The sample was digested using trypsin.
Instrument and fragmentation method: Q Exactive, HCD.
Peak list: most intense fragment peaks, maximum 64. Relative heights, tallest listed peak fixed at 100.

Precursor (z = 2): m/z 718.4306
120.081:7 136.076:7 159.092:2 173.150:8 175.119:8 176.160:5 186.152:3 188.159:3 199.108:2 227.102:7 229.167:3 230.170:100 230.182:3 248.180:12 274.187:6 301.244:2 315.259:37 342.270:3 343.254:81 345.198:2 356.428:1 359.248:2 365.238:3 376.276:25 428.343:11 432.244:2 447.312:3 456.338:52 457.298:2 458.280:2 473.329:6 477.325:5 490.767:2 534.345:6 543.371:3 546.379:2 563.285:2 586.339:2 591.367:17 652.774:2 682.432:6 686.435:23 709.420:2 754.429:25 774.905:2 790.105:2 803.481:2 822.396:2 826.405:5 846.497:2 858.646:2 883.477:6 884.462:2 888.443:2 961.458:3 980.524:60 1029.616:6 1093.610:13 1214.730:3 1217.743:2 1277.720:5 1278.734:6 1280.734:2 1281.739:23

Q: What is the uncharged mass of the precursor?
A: That works out to 1434.847 Da: (m/z − 1.00728) × 2.

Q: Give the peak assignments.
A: 376.276 y1, 477.325 y2, 534.345 y3, 591.367 y4, 754.429 y5, 883.477 y6, 980.524 y7, 490.767 y7++, 1093.610 y8, 343.254 b1, 456.338 b2, 682.432 b4, 359.248 y1-NH3, 315.259 a1, 428.343 a2, 709.420 p-H2O++, 199.108 int(PE-CO), 227.102 int(PE), 136.076 imm Y, 230.170 cleaved tag

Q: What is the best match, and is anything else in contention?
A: {"(tmt)-LLPEYGGTK(tmt)": "very strong, 99%"}